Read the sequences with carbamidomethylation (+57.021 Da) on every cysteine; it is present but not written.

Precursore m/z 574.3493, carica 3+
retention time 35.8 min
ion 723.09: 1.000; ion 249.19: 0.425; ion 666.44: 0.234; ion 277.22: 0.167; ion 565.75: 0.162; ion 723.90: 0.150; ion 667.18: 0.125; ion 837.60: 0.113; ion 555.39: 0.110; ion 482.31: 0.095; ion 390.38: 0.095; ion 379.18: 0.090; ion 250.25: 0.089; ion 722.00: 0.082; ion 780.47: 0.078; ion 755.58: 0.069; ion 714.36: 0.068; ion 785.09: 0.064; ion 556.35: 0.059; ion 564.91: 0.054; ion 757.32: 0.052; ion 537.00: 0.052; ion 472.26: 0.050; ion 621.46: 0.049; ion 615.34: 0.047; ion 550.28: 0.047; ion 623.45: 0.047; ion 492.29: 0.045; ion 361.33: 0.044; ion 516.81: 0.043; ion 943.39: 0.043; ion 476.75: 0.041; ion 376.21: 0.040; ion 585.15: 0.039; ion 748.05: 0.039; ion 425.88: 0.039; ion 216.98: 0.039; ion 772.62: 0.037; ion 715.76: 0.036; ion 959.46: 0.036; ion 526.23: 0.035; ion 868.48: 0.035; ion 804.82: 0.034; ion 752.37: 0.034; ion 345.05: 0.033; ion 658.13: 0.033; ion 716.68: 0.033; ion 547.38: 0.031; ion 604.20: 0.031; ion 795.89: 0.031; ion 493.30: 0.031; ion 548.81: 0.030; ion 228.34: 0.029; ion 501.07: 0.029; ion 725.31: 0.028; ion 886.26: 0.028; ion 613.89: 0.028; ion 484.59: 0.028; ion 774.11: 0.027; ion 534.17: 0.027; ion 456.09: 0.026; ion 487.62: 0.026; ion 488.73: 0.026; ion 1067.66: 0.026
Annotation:
* 379.18 = y3 +PEK(+6)
* 621.46 = y5 +EL
* 755.58 = y6 +K(+6)
* 666.44 = y11^2+
* 723.09 = y12^2+ +L
* 482.31 = y12^3+
* 277.22 = b2 +LY
* 390.38 = b3 +L
* 785.09 = b13^2+
* 361.33 = y3-H2O
* 249.19 = a2
Rank 1: LYLSK(+6)NQLK(+6)ELPEK(+6), 99%
Calculated mass: 1720.0269 Da | Explained intensity: 47% | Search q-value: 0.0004 | From protein: Decorin (Dcn, P28654) | Position in protein: 129-142 | Taxon: Mus musculus | Neutral mass: 1720.026 Da | Residues whose order the peaks leave open: L1-Y2, S4-L8, E10-L11, P12-E13

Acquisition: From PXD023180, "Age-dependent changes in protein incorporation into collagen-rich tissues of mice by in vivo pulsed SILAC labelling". The sample under study is from Mus musculus. Recorded for this sample: treatment: pulsed SILAC heavy lysine diet. Digestion protease: trypsin. Frag. method: CID. Fragment tolerance: 0.5 m/z.